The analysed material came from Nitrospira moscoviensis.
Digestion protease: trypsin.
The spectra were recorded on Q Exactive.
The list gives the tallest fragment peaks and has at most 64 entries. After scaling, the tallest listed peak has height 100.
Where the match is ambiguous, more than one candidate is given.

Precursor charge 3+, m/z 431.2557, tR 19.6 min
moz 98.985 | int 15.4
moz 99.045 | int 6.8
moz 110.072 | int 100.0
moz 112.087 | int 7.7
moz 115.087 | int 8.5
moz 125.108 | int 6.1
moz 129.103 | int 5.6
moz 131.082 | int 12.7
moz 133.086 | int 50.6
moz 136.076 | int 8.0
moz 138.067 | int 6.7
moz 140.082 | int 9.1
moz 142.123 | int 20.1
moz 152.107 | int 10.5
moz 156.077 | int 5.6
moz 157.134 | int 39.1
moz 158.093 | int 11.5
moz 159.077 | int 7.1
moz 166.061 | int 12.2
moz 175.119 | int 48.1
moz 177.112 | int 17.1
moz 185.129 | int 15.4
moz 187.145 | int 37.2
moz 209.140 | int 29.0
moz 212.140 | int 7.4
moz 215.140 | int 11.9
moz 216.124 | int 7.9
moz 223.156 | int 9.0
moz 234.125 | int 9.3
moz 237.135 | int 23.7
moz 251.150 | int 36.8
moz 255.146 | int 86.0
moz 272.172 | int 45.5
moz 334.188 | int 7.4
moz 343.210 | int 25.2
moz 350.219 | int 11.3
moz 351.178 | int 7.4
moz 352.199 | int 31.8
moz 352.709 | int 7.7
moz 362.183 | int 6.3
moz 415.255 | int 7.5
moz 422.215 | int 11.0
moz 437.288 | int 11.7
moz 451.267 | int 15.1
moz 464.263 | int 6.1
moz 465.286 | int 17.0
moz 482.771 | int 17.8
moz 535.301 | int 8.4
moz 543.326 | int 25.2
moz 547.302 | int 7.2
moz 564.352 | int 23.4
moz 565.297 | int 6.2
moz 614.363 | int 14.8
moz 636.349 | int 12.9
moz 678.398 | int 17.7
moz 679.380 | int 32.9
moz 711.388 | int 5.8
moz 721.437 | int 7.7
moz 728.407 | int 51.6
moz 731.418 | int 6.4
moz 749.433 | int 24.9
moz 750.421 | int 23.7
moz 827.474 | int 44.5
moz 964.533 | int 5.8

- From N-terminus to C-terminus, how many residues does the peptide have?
  Residues: 12.

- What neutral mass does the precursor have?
  Take the m/z, subtract 1.00728, multiply what remains by 3, and you get 1290.745 Da.

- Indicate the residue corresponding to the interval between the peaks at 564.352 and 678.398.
  The two peaks differ by 114.046; this matches asparagine (N), residue mass 114.043.

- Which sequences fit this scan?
  LTLHVNALSAPR
Probability correct: 0.99
Next best: none in contention

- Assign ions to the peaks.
  175.119  y1
272.172  y2
343.210  y3
543.326  y5
614.363  y6
728.407  y7
827.474  y8
964.533  y9
482.771  y9 2+
215.140  b2
465.286  b4
564.352  b5
678.398  b6
749.433  b7
158.093  y1-NH3
255.146  y2-NH3
731.418  b7-H2O
187.145  a2
437.288  a4
721.437  a7
131.082  SA-CO internal
157.134  AL-CO internal
159.077  SA internal
185.129  AL internal
209.140  HV-CO internal
223.156  LH-CO internal
237.135  HV internal
251.150  LH internal
334.188  TLH-H2O internal
350.219  LHV internal
351.178  HVN internal
352.199  TLH internal
422.215  HVNA internal
451.267  TLHV internal
464.263  LHVN internal
110.072  imm H
112.087  imm R-NH3

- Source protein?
  Small ribosomal subunit protein bS20 (rpsT, A0A0K2GK23), residues 80 to 91.

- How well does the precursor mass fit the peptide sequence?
  Compared with the calculated m/z (431.2542), the error amounts to +3.4 ppm.

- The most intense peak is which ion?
  The signal at m/z 110.072 corresponds to imm H, namely the immonium ion of histidine.